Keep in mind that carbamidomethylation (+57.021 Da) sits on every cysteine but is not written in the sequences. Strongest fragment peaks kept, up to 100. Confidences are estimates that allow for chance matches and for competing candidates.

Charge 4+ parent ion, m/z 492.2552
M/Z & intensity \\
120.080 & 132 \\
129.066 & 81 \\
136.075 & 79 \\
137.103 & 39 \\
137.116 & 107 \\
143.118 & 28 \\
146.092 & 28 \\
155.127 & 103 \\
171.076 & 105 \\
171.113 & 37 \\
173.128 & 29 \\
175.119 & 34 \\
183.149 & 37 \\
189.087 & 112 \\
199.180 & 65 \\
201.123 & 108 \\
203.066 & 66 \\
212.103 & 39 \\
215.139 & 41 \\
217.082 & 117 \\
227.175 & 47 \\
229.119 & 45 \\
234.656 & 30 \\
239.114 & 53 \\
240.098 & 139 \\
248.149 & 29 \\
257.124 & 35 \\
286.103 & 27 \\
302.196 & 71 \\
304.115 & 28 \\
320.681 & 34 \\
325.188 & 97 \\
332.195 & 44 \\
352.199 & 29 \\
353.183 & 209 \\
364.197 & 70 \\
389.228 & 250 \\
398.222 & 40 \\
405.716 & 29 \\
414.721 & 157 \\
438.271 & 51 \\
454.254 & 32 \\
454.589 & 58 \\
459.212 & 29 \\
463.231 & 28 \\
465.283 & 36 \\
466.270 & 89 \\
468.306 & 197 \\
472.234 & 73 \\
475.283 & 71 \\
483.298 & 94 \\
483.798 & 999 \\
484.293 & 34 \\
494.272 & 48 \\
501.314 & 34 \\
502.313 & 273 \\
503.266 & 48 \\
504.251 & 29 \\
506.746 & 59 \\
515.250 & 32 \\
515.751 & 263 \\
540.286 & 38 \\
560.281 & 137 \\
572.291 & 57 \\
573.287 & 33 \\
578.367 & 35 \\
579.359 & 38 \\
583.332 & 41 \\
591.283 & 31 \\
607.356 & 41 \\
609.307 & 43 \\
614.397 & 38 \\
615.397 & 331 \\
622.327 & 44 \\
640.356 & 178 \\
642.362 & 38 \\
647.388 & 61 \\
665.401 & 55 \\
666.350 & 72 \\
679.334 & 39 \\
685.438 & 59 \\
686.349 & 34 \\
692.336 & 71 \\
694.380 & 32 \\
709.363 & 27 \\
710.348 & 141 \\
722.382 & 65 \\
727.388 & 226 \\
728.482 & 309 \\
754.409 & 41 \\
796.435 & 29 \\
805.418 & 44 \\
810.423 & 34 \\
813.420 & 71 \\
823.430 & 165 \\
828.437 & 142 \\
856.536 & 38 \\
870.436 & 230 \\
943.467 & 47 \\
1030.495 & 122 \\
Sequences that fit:
* TDLEK(+8.01)DIISDTSGDFR(+10.01)K(+8.01) (prob. 0.99)
Modifications: a heavy SILAC label on K5, a heavy SILAC label on R16 and a heavy SILAC label on K17
Calculated monoisotopic mass: 1964.9901 Da
Mass error: +0.8 ppm
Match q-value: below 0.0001
Observed mass: 1964.992 Da
Order not fixed by the main ion series: L3-E4, F15-R16
Assigned peaks: y9^2 at 515.751, y6 at 727.388, y3 at 468.306, y5 at 640.356, b7 at 823.430, y7^2 at 414.721, y7 at 828.437, b6 at 710.348, Imm-F at 120.080, y9 at 1030.495, b2 at 217.082, a2 at 189.087, y1-H2O at 137.116, y1 at 155.127, y8^2 at 472.234, b13^2 at 692.336, y6^2 at 364.197, y9-H2O^2 at 506.746, y10^2 at 572.291, int(DLEK(+8.01)) at 494.272, y13^3 at 503.266, y8 at 943.467, y16^3 at 622.327, b7-H2O at 805.418, y4 at 583.332, y13^2 at 754.409, y7-H2O at 810.423, y12^2 at 686.349, y5^2 at 320.681, y3^2 at 234.656, b4 at 459.212, y7-H2O^2 at 405.716, int(SDT) at 304.115, y8-H2O^2 at 463.231, int(SDT-H2O) at 286.103

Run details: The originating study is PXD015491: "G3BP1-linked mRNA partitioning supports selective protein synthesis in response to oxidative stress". Species of origin: Homo sapiens. Recorded for this sample: strain: PC-3; material: cells; extract: streptavidin pull-down of APEX-biotinylated proteins; silac mix: light empty-vector APEX control and heavy APEX-G3BP1. Protease used: trypsin. Instrument used: Orbitrap Fusion Lumos. Fragmentation used: HCD.